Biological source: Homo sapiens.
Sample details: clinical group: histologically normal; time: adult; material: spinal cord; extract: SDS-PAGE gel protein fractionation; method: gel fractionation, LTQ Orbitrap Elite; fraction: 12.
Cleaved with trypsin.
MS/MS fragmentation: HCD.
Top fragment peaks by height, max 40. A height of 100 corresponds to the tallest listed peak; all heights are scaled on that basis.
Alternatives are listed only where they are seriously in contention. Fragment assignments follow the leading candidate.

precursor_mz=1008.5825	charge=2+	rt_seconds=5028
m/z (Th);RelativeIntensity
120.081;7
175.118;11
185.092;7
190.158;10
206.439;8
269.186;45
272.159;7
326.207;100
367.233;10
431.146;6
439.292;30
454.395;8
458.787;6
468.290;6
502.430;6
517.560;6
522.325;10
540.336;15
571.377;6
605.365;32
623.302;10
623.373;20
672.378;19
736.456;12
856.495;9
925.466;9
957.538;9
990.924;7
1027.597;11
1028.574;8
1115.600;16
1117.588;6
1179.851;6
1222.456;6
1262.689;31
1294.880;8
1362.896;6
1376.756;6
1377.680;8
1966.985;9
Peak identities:
468.290: y4
672.378: y6 +GF
856.495: y8 +AL
957.538: y9 +T
1028.574: y10 +A
1115.600: y11 +S
1262.689: y12 +F
269.186: b2 +(ac)-LI
326.207: b3 +G
439.292: b4 +L
540.336: b5 +T
522.325: b5-H2O
623.373: b6-H2O
736.456: b7-H2O
272.159: int. GLT
120.081: imm(F)
Ranked matches:
#1 (ac)-LIGLTTIFSATALGFLAHK [high, 99%]
Modifications: acetylation on the N-terminus
Formula: C96H154N22O25
Precursor error: +2.4 ppm
Matched intensity: 62%
Backbone bonds with an ion: 11 of 18
From protein: Amine oxidase [flavin-containing] B (MAOB, P27338)
Protein's organism: Homo sapiens
Precursor neutral mass: 2015.150 Da
Residues the ladder does not order: L1-I2, T6-I7, A12-L13, G14-F15, L16-K19